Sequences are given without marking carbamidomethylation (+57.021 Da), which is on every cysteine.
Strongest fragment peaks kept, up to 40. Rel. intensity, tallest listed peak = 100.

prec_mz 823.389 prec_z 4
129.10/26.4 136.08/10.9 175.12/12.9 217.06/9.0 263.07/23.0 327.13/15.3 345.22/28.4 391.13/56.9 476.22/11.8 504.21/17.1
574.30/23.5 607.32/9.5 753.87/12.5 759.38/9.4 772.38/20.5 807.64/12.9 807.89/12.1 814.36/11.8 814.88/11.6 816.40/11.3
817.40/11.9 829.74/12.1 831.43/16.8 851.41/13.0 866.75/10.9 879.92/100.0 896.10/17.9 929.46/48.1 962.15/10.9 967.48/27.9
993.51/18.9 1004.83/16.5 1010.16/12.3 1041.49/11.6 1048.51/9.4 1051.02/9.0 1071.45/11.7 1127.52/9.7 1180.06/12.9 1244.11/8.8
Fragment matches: 175.12 y(1) +R, 345.22 y(3) +GL, 831.43 y(8), 772.38 y(14)^2, 851.41 y(16)^2 +GT, 879.92 y(17)^2 +G, 929.46 y(18)^2 +V, 993.51 y(19)^2 +K, 1051.02 y(20)^2 +D, 1180.06 y(22)^2 +EE, 1244.11 y(23)^2 +K, 829.74 y(23)^3, 896.10 y(25)^3 +AQ, 967.48 y(27)^3 +IT, 1010.16 y(28)^3 +Q, 1048.51 y(29)^3 +D, 263.07 b(2) +M(+15.99)D, 391.13 b(3) +Q, 504.21 b(4) +I, 327.13 b(3)-64, 814.88 b(15)-18^2, 476.22 a(4)
Suggested sequence: M(+15.99)DQITAQKEEDKVGGTPSREQDAAQTDGLR (90%)
Mods: oxidation on M1; Monoisotopic mass: 3289.5481 Da; Intensity explained: 68%; Bonds covered: 16 of 29; Source protein: Synaptopodin-2 (SYNPO2, Q9UMS6); Species: Homo sapiens; Stretches of unproven order: A6-Q7, G15-T16, P17-D22, A23-D27, G28-L29

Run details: This sample is of Homo sapiens origin. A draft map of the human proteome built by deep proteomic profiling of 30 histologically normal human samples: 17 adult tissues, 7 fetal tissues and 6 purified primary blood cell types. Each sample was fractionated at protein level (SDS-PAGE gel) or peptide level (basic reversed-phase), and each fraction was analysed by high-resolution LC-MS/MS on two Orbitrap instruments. Sample details: clinical group: histologically normal; time: fetal; material: gut; extract: basic reversed-phase peptide fractionation; method: basic reversed-phase fractionation, LTQ Orbitrap Elite; fraction: 23. Peptides were generated by digestion with trypsin. Precursor fragmentation: HCD.